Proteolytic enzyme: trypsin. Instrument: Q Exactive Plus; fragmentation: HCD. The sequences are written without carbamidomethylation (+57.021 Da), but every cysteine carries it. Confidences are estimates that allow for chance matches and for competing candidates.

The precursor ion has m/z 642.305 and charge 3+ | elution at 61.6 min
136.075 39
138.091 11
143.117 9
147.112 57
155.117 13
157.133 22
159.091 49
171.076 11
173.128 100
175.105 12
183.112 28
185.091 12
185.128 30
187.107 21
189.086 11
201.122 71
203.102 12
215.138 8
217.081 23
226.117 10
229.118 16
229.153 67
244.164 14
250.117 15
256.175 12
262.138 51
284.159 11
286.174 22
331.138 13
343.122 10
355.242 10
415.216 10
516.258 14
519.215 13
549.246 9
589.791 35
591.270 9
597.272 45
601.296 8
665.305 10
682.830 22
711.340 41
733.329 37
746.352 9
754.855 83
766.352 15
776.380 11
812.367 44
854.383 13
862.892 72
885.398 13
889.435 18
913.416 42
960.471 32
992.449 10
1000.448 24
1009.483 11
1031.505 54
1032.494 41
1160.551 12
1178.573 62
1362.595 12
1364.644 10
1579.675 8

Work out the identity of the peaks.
{"y(1)": 147.11, "Imm-W": 159.09, "a(2)": 173.13, "internal TT-CO": 175.11, "b(2)-H2O": 183.11, "internal PS": 185.09, "internal TD-CO": 189.09, "b(2)": 201.12, "internal TT": 203.10, "internal TD": 217.08, "y(2)": 262.14, "b(3)-H2O": 284.16, "internal SGW": 331.14, "y(10) 2+": 516.26, "y(5)": 549.25, "y(11) 2+": 589.79, "y(12) 2+": 682.83, "y(13) 2+": 711.34, "y(7)": 733.33, "y(14) 2+": 754.86, "y(15) 2+": 812.37, "y(16)-NH3 2+": 854.38, "y(16) 2+": 862.89, "y(8)": 889.44, "y(17) 2+": 913.42, "y(9)": 960.47, "y(10)": 1031.51, "y(11)": 1178.57, "y(12)": 1364.64}

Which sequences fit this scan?
VTTDSGWFAARPSGTEDK
Assignment confidence: firm
Lower-ranked matches: none

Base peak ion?
Identity of m/z 173.128: a(2) - the first 2 residues (VT), charge 1+, minus CO.